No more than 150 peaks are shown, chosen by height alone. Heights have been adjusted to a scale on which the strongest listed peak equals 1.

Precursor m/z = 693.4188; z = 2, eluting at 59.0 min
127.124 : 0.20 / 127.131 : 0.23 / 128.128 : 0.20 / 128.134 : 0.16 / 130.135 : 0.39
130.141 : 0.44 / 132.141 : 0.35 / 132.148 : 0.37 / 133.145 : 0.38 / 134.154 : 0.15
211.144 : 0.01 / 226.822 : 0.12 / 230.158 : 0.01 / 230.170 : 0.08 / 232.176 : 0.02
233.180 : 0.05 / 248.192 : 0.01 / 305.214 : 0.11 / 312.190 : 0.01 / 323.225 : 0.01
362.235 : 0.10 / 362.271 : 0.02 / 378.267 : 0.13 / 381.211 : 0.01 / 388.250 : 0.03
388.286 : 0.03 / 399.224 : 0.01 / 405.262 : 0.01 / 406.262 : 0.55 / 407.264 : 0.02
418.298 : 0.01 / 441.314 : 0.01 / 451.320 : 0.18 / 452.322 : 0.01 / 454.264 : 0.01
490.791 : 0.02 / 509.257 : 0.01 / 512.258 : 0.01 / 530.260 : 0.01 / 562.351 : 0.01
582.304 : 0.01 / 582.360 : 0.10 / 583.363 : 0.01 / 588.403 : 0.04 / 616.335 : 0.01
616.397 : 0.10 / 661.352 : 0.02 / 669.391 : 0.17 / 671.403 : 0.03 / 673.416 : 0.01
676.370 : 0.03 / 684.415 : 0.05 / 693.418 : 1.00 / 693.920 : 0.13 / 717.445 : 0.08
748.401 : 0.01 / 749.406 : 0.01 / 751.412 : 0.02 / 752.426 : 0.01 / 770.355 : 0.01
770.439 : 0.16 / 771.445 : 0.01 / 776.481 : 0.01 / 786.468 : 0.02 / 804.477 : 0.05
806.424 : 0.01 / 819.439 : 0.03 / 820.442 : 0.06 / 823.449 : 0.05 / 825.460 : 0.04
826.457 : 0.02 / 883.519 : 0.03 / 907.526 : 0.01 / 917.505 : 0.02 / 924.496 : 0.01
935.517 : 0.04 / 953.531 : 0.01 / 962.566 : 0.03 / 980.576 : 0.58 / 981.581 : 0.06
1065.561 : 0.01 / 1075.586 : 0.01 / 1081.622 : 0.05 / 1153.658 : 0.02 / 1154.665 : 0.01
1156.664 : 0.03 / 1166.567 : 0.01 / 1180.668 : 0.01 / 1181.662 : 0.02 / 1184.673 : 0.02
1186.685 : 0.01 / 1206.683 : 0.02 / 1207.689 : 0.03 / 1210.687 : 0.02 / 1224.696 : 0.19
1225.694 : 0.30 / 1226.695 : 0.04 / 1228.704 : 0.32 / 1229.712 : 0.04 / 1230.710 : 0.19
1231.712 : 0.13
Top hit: (tmtpro)-TPLTSMK(tmtpro) - 99%
PTMs: a TMTpro tag on the N-terminus and a TMTpro tag on K7 | Elemental formula: C49[13C]14H110N10[15N]4O17S | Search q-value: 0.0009 | Source protein: Methylmalonate-semialdehyde dehydrogenase (mmsA, Q6MMT9) | Species: Bdellovibrio bacteriovorus | Neutral mass: 1384.823 Da | Order taken from the database: none
Fragment matches:
693.418	precursor^2
980.576	y6
406.262	b1
130.141	reporter
130.135	reporter
133.145	reporter
132.148	reporter
132.141	reporter
127.131	reporter
127.124	reporter
128.128	reporter
451.320	y1
669.391	y3
128.134	reporter
770.439	y4
134.154	reporter
693.920	precursor^2 M+1
378.267	a1
305.214	intact tag
616.397	b3
582.360	y2
717.445	b4
981.581	y6 M+1
804.477	b5
684.415	precursor-H2O^2
935.517	b6
588.403	a3
883.519	y5
962.566	y6-H2O
917.505	b6-H2O
786.468	b5-H2O
407.264	b1 M+1
490.791	y6^2
771.445	y4 M+1
907.526	a6
752.426	y4-H2O
776.481	a5
312.190	int PLT
583.363	y2 M+1
211.144	int PL
530.260	int PLTSM
399.224	int PLTS
452.322	y1 M+1

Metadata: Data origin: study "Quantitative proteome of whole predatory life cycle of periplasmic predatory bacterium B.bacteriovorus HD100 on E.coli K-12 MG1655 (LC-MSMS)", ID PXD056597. The sample was obtained from Bdellovibrio bacteriovorus HD100. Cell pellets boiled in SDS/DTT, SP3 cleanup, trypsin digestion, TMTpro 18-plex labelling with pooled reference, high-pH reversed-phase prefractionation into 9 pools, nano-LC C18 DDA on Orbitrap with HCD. The sample: strain: HD100 and K-12 MG1655; material: cell pellet; genotype: wild type; medium: Ca/HEPES buffer. Enzyme used for proteolysis: trypsin. Instrument = Orbitrap Fusion Lumos.